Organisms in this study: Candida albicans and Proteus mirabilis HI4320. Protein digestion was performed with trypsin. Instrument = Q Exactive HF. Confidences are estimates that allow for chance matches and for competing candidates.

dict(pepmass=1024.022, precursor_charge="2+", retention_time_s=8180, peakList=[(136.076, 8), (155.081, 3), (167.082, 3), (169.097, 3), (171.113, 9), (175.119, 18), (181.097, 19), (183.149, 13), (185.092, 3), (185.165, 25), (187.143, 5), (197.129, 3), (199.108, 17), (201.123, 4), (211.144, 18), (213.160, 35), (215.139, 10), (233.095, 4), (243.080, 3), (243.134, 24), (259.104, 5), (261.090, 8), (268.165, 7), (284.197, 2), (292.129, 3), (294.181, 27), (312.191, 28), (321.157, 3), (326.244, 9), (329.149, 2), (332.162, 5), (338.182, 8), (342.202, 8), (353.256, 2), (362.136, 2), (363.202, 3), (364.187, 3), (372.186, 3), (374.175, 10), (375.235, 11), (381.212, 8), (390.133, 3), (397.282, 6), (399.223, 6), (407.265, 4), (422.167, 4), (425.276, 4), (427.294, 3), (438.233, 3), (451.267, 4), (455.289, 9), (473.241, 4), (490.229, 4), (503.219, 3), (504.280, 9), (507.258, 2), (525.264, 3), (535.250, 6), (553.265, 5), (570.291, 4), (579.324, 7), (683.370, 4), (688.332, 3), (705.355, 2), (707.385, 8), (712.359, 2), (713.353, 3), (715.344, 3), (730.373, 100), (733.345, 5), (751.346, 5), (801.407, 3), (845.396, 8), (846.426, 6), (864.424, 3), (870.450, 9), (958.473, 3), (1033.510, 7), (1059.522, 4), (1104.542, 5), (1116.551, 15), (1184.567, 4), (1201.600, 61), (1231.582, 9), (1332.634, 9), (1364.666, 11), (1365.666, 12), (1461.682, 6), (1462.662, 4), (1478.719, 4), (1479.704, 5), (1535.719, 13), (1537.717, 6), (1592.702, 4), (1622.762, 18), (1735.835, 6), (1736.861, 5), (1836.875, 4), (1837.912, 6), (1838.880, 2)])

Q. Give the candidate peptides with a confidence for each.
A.
1) LPTLSGNYPAYYQQIYR, 99%

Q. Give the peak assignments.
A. 136.076 is imm(Y); 175.119 is y1; 183.149 is a2; 211.144 is b2; 259.104 is int. SGN; 284.197 is a3; 294.181 is b3-H2O; 312.191 is b3; 321.157 is y2-NH3; 332.162 is int. YPA; 338.182 is y2; 372.186 is int. LSGN; 397.282 is a4; 399.223 is int. PTLS; 407.265 is b4-H2O; 422.167 is int. SGNY; 425.276 is b4; 451.267 is y3; 570.291 is int. PTLSGN; 579.324 is y4; 683.370 is b7; 707.385 is y5; 751.346 is int. PAYYQQ; 870.450 is y6; 958.473 is y16-H2O^2; 1033.510 is y7; 1104.542 is y8; 1184.567 is y9-NH3; 1201.600 is y9; 1364.666 is y10; 1365.666 is y10 13C; 1461.682 is y11-NH3; 1478.719 is y11; 1535.719 is y12; 1622.762 is y13; 1735.835 is y14; 1836.875 is y15

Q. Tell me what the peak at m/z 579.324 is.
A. At m/z 579.324: y4, corresponding to the last 4 residues (QIYR), charge 1+.

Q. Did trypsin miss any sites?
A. Zero missed sites.

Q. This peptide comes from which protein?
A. Oxidoreductase (PMI1302, B4EVZ3, Proteus mirabilis), residues 294 to 310.

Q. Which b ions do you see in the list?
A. b2, b3, b4 and b7.